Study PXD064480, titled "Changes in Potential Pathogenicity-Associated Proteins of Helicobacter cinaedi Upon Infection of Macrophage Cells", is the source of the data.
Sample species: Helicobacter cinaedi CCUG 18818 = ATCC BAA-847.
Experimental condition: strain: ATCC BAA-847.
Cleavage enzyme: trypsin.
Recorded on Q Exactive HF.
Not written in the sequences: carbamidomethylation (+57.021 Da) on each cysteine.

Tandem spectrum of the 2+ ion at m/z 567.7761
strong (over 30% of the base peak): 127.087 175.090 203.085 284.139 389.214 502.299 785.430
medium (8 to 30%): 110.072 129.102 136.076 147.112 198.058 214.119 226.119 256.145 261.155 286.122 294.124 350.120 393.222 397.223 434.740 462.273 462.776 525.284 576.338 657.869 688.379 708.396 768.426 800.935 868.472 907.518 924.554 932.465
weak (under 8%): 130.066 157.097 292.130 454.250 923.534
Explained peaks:
147.11 y1
261.16 y2
389.21 y4
502.30 y5
688.38 y6
785.43 y7
393.22 y7^2
932.47 y8
203.09 b2
350.12 b3
129.10 y1-H2O
868.47 y8-CH4SO
286.12 b3-CH4SO
175.09 a2
256.15 internal PW-CO
284.14 internal PW
397.22 internal PWI
525.28 internal PWIGA
First choice: AMM(ox)PWIGANK
Assignment confidence: very high, 99%
Modifications: oxidation on M3
Matched intensity: 64%
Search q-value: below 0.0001
Observed mass: 1133.538 Da